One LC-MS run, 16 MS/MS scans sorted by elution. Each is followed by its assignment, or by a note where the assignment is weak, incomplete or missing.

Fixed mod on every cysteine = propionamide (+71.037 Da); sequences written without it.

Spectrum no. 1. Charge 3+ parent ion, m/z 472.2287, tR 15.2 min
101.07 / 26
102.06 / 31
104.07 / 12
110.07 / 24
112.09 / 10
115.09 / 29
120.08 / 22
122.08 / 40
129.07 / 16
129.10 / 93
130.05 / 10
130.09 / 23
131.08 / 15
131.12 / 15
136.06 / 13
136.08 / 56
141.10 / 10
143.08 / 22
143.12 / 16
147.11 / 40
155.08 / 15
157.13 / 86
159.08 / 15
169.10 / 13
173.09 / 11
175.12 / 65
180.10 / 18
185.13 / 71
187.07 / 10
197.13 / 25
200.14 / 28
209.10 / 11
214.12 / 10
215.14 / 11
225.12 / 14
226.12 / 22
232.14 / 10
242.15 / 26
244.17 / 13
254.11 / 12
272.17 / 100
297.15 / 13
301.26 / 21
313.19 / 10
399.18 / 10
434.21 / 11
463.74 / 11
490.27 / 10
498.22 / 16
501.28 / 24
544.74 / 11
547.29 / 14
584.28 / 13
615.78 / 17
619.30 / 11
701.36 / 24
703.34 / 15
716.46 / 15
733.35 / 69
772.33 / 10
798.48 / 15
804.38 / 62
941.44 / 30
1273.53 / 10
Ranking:
* LAAAM[+15.9949]HAGEAATER	90%
PTMs: oxidation on M5
Fragment annotation: 102.06 E immonium; 110.07 H immonium; 112.09 R-17 immonium; 157.13 a2; 175.12 y1; 185.13 b2; 544.74 y10^2; 547.29 y5; 615.78 y12^2; 733.35 y7; 804.38 y8; 941.44 y9

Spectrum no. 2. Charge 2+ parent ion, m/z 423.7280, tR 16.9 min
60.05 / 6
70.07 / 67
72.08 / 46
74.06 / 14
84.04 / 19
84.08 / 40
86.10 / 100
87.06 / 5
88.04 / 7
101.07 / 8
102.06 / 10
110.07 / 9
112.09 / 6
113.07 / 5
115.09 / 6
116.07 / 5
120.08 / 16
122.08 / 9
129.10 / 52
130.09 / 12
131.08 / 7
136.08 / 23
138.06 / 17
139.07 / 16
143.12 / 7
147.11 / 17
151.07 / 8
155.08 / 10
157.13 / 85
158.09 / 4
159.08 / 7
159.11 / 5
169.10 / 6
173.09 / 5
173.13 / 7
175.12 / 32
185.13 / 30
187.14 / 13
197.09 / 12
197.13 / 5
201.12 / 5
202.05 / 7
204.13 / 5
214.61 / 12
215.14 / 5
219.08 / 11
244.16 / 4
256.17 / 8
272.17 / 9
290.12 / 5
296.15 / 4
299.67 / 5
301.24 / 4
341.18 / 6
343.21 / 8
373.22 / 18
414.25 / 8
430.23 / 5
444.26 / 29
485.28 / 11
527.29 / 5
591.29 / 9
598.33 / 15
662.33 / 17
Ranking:
* ALAM[+15.9949]APTR	65%
* other	35%
Fragment annotation: 70.07 P immonium; 74.06 T immonium; 86.10 L/I immonium; 112.09 R-17 immonium; 157.13 a2; 158.09 y1-17; 169.10 AP internal; 175.12 y1; 185.13 b2; 219.08 AM[+15.9949] internal; 256.17 b3; 290.12 AM[+15.9949]A internal; 296.15 y5^2; 373.22 y3; 444.26 y4; 591.29 y5; 598.33 y6-64; 662.33 y6

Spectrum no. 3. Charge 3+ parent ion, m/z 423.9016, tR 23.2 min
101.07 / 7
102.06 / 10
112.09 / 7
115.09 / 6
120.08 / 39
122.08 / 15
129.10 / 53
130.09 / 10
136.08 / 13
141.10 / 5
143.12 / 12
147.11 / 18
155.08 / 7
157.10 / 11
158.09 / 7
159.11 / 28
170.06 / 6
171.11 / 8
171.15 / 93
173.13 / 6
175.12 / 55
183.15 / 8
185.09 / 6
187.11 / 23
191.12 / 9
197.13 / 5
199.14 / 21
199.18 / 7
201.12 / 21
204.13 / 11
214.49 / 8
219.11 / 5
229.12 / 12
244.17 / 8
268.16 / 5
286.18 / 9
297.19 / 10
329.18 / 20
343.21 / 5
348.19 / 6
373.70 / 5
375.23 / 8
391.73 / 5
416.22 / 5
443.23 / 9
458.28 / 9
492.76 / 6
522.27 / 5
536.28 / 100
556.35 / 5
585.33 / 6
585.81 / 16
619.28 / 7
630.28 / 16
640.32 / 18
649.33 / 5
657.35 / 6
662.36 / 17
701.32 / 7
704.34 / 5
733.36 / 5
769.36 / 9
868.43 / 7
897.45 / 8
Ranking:
* VVSVVEPNRDR	98%
PTMs: none
Fragment annotation: 102.06 E immonium; 112.09 R-17 immonium; 158.09 y1-17; 159.11 VS-28 internal; 171.15 a2; 175.12 y1; 187.11 VS internal; 199.14 b2; 201.12 VE-28 internal; 229.12 VE internal; 268.16 b3-18; 286.18 b3; 329.18 y5^2; 443.23 y7^2; 492.76 y8^2; 536.28 y9^2; 585.81 y10^2; 640.32 y5-17; 769.36 y6-17; 868.43 y7-17

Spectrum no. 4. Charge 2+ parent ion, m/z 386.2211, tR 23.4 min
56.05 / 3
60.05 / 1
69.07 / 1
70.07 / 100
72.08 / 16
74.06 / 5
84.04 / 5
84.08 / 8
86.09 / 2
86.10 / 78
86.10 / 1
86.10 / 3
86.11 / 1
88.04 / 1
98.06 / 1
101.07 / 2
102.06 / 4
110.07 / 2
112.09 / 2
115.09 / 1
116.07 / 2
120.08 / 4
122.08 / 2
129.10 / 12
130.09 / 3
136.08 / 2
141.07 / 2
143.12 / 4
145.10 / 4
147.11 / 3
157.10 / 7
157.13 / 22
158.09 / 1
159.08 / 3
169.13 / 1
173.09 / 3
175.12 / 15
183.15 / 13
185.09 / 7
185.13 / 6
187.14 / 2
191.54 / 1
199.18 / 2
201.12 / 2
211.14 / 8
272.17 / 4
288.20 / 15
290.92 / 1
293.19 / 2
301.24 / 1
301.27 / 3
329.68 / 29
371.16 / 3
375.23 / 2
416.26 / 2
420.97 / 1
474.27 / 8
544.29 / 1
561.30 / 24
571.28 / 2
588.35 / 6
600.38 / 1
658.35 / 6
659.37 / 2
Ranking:
* LPSGEIR	75%
* other	25%
Fragment annotation: 60.05 S immonium; 70.07 P immonium; 84.04 E-18 immonium; 86.10 L/I immonium; 102.06 E immonium; 112.09 R-17 immonium; 157.10 PS-28 internal; 158.09 y1-17; 175.12 y1; 183.15 a2; 185.09 PS internal; 211.14 b2; 288.20 y2; 329.68 y6^2; 371.16 PSGE internal; 474.27 y4; 561.30 y5; 658.35 y6

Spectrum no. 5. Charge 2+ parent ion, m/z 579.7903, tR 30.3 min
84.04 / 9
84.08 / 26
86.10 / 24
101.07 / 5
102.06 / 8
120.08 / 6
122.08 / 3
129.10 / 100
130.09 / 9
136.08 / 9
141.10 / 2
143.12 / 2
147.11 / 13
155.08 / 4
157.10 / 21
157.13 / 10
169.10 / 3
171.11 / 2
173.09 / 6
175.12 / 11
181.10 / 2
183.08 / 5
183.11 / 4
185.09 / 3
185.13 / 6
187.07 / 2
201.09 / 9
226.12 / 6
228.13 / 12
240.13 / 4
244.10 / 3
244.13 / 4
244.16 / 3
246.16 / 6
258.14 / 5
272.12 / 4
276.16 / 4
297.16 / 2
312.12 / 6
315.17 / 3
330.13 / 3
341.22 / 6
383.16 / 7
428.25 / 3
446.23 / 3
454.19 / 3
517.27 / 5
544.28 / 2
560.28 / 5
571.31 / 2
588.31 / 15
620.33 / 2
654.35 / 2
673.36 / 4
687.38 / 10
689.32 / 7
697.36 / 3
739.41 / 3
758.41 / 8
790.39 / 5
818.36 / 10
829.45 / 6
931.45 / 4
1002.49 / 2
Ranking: unknown

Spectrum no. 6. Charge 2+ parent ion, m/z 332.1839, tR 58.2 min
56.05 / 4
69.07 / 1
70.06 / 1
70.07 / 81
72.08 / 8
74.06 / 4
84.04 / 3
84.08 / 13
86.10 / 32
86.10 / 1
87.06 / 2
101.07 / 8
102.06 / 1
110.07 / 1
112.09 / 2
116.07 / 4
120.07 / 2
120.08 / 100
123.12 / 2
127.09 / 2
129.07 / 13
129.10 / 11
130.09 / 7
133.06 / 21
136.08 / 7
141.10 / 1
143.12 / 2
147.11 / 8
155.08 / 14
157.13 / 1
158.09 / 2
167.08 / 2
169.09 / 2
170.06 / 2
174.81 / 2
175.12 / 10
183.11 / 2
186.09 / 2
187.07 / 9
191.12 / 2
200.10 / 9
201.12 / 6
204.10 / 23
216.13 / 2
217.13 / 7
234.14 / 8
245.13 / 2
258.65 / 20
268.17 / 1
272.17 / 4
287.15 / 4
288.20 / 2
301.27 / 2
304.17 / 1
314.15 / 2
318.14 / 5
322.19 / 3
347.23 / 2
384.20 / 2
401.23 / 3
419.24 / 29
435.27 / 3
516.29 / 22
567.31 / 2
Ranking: not identified

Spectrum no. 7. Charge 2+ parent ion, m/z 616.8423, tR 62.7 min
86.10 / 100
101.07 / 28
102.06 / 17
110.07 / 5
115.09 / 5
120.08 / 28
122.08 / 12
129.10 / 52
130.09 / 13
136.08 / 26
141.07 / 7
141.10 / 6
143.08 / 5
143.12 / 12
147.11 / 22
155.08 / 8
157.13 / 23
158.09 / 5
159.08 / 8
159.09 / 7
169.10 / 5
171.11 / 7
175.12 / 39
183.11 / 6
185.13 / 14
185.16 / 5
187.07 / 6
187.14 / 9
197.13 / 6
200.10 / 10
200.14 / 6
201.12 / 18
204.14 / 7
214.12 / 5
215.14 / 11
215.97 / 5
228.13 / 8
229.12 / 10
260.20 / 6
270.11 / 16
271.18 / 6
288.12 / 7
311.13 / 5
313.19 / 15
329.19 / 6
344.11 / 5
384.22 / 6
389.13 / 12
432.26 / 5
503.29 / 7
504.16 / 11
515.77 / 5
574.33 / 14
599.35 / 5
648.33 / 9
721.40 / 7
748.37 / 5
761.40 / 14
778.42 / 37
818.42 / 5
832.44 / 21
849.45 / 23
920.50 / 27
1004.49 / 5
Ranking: not identified

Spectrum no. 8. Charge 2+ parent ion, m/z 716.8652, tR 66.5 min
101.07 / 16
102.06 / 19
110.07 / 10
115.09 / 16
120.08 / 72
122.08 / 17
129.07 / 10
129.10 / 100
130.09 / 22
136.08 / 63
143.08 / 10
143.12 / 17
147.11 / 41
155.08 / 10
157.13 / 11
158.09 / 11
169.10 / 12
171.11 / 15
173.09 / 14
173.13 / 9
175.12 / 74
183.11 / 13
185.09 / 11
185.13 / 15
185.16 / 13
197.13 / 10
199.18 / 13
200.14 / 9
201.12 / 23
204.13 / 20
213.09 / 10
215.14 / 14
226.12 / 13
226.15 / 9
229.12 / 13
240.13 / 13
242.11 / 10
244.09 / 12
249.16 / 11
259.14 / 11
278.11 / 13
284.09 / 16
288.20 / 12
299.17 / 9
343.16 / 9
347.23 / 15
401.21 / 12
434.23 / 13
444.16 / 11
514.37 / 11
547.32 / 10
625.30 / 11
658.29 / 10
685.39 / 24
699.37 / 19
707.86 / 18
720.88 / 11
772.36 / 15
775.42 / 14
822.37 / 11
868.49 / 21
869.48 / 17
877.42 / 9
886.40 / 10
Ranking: no confident match

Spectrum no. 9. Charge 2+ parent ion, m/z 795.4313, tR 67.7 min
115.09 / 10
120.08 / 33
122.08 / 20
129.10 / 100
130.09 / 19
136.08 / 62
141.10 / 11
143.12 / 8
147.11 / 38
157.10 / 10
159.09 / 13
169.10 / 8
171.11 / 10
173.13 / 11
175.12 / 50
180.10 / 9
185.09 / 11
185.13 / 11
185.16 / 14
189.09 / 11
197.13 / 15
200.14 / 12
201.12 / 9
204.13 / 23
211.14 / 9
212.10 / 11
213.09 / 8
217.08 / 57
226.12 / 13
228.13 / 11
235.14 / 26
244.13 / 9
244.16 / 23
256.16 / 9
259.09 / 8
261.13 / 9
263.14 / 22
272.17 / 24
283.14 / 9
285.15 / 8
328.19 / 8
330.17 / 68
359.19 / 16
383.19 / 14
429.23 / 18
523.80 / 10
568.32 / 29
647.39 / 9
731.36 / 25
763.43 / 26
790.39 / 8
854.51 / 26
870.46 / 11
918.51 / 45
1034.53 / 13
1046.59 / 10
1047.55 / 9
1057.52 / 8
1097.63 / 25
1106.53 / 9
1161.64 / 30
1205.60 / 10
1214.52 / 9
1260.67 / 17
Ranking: not identified

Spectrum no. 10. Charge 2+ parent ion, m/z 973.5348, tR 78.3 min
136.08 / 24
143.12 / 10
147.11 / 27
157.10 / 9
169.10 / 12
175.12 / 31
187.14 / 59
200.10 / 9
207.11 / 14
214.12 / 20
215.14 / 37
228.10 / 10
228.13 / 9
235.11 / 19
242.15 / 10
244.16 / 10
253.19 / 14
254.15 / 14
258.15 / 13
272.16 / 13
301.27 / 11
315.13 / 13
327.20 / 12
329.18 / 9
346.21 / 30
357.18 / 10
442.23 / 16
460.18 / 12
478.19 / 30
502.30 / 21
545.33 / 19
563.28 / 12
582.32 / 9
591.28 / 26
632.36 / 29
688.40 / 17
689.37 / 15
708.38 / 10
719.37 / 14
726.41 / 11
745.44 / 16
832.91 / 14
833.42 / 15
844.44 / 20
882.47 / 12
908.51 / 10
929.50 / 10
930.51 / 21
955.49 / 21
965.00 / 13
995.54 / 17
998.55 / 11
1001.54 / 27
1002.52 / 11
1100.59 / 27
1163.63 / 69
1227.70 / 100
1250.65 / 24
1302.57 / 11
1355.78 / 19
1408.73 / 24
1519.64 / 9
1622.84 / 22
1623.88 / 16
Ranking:
* YAAGDIKPTVIESVGVAQK	98%
PTMs: none
Fragment annotation: 136.08 Y immonium; 147.11 y1; 200.10 AAG internal; 207.11 a2; 228.13 GVA internal; 235.11 b2; 258.15 y2-17; 315.13 AAGD internal; 327.20 KPT internal; 329.18 y3-17; 346.21 y3; 357.18 AGDI internal; 460.18 b5-18; 478.19 b5; 502.30 y5; 563.28 a6; 591.28 b6; 688.40 y7; 719.37 b7; 930.51 y9; 1227.70 y12; 1355.78 y13; 1623.88 y16-17

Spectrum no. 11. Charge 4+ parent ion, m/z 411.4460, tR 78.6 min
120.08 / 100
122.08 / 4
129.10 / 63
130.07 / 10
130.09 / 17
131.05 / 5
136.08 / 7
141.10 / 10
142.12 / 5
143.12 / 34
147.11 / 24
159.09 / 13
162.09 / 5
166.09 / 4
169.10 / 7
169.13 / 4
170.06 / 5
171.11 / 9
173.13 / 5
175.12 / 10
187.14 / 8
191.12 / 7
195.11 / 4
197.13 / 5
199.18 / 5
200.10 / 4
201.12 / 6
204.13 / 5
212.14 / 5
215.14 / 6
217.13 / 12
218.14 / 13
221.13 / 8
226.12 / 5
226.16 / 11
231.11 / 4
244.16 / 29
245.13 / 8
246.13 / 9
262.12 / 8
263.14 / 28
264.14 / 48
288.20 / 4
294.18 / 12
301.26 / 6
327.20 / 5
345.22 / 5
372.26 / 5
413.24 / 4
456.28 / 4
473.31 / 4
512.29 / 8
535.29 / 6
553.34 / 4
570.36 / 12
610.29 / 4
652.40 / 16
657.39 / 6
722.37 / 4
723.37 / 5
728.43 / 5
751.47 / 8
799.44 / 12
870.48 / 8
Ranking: not identified

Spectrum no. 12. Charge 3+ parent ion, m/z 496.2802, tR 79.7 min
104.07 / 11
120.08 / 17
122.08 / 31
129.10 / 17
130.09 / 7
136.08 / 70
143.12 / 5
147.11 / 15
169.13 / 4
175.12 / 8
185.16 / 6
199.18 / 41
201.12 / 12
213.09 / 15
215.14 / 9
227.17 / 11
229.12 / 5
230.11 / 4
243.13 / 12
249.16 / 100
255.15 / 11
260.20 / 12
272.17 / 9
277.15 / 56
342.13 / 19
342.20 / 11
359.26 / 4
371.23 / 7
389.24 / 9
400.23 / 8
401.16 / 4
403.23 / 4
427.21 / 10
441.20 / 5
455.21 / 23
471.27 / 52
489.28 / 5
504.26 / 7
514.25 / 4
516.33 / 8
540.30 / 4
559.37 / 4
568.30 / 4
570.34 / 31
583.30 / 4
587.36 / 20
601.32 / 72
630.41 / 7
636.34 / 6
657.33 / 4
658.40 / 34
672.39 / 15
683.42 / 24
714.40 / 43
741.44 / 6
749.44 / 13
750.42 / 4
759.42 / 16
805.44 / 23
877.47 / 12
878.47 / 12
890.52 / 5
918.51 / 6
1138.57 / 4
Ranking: unknown
Some peaks fit a peptide that may have been co-isolated: RVFLAAM[+15.9949]LVAQPR, 3+, precursor 496.62. Ions: 175.12 y1; 272.17 y2; 400.23 y3; 471.27 y4; 516.33 b4; 570.34 y5; 587.36 b5; 658.40 b6; 683.42 y6; 805.44 b7

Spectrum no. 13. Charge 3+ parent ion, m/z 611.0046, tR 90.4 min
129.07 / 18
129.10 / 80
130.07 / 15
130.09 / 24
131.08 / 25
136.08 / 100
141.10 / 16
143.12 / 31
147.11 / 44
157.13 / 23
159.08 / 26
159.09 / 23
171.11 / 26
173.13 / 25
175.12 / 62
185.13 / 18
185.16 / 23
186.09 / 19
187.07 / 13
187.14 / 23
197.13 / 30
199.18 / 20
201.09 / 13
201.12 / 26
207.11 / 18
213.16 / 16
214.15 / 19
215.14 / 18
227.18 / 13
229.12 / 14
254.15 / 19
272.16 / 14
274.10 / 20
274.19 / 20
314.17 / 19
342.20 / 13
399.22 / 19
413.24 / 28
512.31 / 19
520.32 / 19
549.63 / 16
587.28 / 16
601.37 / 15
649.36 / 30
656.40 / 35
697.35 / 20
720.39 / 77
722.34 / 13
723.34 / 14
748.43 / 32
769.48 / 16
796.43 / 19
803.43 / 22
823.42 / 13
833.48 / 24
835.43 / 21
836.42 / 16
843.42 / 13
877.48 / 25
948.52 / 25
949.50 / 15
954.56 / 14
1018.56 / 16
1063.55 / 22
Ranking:
* QLTKNEVGQIAELM[+15.9949]LK	90%
PTMs: oxidation on M14
Fragment annotation: 129.10 y1-18; 130.09 y1-17; 147.11 y1; 214.15 a2; 520.32 y4; 649.36 y5; 697.35 b6-17; 720.39 y6; 769.48 y7-64; 833.48 y7; 954.56 y9-64; 1018.56 y9

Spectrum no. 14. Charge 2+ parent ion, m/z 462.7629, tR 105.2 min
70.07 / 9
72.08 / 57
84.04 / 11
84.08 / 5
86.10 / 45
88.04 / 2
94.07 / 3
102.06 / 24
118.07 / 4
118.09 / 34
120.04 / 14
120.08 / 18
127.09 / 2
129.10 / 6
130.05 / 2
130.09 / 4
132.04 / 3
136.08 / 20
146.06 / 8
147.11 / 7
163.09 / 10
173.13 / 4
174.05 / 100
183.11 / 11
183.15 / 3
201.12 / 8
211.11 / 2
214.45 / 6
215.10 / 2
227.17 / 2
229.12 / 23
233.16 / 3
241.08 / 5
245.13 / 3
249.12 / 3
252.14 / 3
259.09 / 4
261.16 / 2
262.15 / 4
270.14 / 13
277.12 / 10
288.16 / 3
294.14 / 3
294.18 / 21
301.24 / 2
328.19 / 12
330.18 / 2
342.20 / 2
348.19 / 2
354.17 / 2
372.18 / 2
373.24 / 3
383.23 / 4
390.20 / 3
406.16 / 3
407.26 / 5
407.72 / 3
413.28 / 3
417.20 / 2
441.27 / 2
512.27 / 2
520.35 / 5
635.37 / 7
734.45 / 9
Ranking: unassigned

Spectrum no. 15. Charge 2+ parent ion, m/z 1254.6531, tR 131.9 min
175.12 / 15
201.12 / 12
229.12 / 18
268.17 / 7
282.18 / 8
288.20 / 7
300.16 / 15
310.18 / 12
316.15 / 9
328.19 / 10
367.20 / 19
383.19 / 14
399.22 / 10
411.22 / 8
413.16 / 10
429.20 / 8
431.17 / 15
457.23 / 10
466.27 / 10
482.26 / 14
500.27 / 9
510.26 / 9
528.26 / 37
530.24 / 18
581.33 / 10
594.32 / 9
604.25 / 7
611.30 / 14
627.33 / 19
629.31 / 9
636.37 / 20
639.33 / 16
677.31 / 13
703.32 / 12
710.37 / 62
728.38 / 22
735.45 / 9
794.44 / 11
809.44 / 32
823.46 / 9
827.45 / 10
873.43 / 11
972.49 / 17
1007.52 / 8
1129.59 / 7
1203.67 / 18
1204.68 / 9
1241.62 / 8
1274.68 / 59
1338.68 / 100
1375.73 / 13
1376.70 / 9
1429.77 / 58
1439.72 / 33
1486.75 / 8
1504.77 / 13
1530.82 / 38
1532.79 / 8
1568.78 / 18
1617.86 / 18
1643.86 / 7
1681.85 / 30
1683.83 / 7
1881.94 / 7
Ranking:
* DVSEVFSTITPEPVAAASLGQVYK	90%
PTMs: none
Fragment annotation: 310.18 y2; 413.16 b4-18; 431.17 b4; 530.24 b5; 594.32 y5; 677.31 b6; 794.44 y7; 1203.67 y12; 1429.77 y14; 1530.82 y15

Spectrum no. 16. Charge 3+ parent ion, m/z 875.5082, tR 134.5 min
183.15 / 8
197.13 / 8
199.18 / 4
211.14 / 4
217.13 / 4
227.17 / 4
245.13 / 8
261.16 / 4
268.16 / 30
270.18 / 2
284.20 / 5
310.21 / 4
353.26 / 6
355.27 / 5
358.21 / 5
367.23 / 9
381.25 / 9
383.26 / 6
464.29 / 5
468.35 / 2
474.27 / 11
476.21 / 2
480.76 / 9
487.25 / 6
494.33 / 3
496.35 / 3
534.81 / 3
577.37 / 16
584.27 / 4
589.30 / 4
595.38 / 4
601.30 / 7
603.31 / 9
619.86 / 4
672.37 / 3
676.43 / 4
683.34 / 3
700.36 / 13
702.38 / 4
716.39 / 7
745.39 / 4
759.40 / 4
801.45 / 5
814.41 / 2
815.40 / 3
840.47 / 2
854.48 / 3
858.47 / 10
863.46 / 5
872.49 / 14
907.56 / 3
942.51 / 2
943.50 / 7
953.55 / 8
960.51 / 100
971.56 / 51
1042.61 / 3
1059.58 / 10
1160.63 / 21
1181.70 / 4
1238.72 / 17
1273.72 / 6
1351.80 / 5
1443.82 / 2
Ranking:
* LLGVLSM[+15.9949]AAVPIGLITVPFIENVNK	90%
* LLGVLSMASVPIGLITVPFIENVNK	10%
More than one sequence is compatible with the scan.
PTMs: oxidation on M7
Fragment annotation for the leading candidate: 183.15 PI-28 internal; 197.13 VP internal; 199.18 a2; 211.14 PI internal; 217.13 PF-28 internal; 227.17 b2; 245.13 PF internal; 261.16 y2; 268.16 AVP internal; 270.18 LGV internal; 284.20 b3; 310.21 VPI internal; 355.27 a4; 358.21 PFI internal; 367.23 VPIG internal; 381.25 AVPI internal; 383.26 b4; 468.35 a5; 474.27 y4; 480.76 y8^2; 487.25 PFIE internal; 494.33 PIGLI internal; 496.35 b5; 595.38 PIGLIT internal; 601.30 PFIEN internal; 603.31 y5; 700.36 PFIENV internal; 716.39 y6; 801.45 b8; 854.48 b9-18; 863.46 y7; 872.49 b9; 907.56 b10-64; 942.51 y8-18; 943.50 y8-17; 953.55 b10-18; 960.51 y8; 971.56 b10; 1059.58 y9; 1160.63 y10; 1181.70 b12; 1238.72 b13; 1273.72 y11; 1351.80 b14; 1443.82 y13

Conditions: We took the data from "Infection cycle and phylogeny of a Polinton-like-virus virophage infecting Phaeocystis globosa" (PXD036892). Protein cleavage by trypsin. Precursors were fragmented using HCD.